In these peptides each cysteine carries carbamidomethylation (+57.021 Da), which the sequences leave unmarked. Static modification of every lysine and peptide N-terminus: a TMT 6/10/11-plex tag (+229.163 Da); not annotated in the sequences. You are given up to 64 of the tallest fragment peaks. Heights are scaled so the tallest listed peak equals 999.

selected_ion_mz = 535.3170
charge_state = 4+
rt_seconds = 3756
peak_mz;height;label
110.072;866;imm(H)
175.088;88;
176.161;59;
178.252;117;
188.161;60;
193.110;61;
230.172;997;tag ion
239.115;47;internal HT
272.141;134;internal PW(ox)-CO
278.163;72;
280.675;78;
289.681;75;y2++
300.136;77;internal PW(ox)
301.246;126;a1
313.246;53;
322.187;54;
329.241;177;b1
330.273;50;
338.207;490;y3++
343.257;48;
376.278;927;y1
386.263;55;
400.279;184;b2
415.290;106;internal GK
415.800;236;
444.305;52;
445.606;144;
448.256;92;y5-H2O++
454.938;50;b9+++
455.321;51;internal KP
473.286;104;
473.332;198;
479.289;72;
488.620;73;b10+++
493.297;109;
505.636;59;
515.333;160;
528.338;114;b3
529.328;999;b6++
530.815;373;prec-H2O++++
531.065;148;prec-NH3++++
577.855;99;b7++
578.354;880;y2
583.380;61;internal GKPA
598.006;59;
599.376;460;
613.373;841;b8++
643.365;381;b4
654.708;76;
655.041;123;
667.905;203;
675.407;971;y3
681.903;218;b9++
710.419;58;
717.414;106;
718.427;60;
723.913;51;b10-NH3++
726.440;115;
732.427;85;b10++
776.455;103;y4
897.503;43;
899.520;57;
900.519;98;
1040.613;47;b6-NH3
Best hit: VAQDGKPAHTPW(ox)K 90%
Mods: oxidation on W12
Explained intensity: 74%
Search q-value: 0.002
Protein: Bifunctional purine biosynthesis protein PurH (purH, B8FP05)
Position in protein: 358-370
Organism: Desulfitobacterium hafniense
Neutral mass: 2137.239 Da

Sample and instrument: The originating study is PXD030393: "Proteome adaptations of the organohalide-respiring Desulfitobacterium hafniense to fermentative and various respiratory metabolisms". Derived from Desulfitobacterium hafniense DCB-2. Peptides were produced with trypsin as the protease. Precursors were fragmented using HCD; instrument: Orbitrap Fusion Lumos.